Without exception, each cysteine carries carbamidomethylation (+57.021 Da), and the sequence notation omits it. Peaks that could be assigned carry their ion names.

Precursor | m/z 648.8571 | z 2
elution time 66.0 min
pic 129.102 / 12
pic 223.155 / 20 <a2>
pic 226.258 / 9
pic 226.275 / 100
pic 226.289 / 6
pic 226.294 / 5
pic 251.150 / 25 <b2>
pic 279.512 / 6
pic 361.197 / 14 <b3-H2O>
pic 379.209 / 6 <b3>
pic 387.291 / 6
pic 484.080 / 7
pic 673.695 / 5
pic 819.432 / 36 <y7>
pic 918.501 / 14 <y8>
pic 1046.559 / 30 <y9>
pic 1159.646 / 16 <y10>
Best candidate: HLQVPLFSAER (prob. 0.90)
Modifications: none
Molecular formula: C59H93N17O16
Precursor error: +0.8 ppm
Share of listed intensity explained: 51%
Bonds covered: 4 of 10
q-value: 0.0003
Source protein: Signal recognition particle subunit SRP68 (CHLRE_06g267100v5, A0A2K3DN40)
Location: 85-95
Species: Chlamydomonas reinhardtii
Precursor neutral mass: 1295.700 Da

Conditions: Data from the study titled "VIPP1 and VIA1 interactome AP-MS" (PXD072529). Species listed for the study: Synechocystis sp. PCC 6803 and Chlamydomonas reinhardtii. Proteins were subjected to digestion with trypsin. Peptides were fragmented with HCD.